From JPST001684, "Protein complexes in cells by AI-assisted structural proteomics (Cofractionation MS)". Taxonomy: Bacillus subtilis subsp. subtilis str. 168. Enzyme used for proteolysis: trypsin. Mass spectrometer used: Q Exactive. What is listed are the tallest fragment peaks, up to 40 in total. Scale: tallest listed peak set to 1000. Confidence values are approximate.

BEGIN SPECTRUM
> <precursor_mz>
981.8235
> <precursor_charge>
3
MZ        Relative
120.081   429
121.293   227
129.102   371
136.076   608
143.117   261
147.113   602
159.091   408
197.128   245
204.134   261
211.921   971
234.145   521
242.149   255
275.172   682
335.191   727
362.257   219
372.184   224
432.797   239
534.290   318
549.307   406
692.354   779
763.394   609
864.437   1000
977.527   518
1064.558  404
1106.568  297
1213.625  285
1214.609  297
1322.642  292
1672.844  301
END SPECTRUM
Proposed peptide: SLIHAIQDSVDNVAASSEELTASAAQTSK
Conf.: 90%
Close rivals: none close
Error: +0.6 ppm; Intensity explained: 54%; Cleavages seen: 11 of 28; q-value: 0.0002; Taxon: Bacillus subtilis
Fragment ions: 129.102 y1-H2O, 147.113 y1, 234.145 y2, 242.149 int. IQ, 335.191 y3, 372.184 int. AAQT, 534.290 y5, 692.354 y7, 763.394 y8, 864.437 y9, 977.527 y10, 1064.558 b10, 1106.568 y11, 1322.642 y13